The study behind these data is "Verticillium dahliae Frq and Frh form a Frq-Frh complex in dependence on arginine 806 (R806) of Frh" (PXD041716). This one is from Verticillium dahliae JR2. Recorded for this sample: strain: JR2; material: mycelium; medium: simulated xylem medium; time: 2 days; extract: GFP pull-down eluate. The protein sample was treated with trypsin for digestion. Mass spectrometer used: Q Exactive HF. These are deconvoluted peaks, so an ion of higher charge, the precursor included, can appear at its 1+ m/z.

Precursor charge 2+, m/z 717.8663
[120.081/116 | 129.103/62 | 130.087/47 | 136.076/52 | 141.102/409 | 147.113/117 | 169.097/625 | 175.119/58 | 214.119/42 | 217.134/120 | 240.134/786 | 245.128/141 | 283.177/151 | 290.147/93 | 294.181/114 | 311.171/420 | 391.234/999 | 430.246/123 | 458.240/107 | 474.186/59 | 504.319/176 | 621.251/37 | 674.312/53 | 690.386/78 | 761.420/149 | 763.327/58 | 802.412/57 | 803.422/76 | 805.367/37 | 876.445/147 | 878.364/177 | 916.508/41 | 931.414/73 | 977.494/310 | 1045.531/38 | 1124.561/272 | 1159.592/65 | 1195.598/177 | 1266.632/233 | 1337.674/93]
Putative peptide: PAAAFTDAGEIPFK (99%)
Modified residues: none
Molecular formula: C67H99N15O20
Monoisotopic mass: 1433.7191 Da
Explained intensity: 88%
Organism: Verticillium dahliae
Peak labels: 147.113 -> y1+; 294.181 -> y2+; 391.234 -> y3+; 504.319 -> y4+; 690.386 -> y6+; 761.420 -> y7+; 876.445 -> y8+; 977.494 -> y9+; 1124.561 -> y10+; 1195.598 -> y11+; 1266.632 -> y12+; 1337.674 -> y13+; 169.097 -> b2+; 240.134 -> b3+; 311.171 -> b4+; 458.240 -> b5+; 674.312 -> b7+; 931.414 -> b10+; 129.103 -> y1-H2O+; 130.087 -> y1-NH3+; 141.102 -> a2+; 283.177 -> a4+; 430.246 -> a5+; 214.119 -> int(AAA); 217.134 -> int(PF-CO); 245.128 -> int(PF); 120.081 -> imm F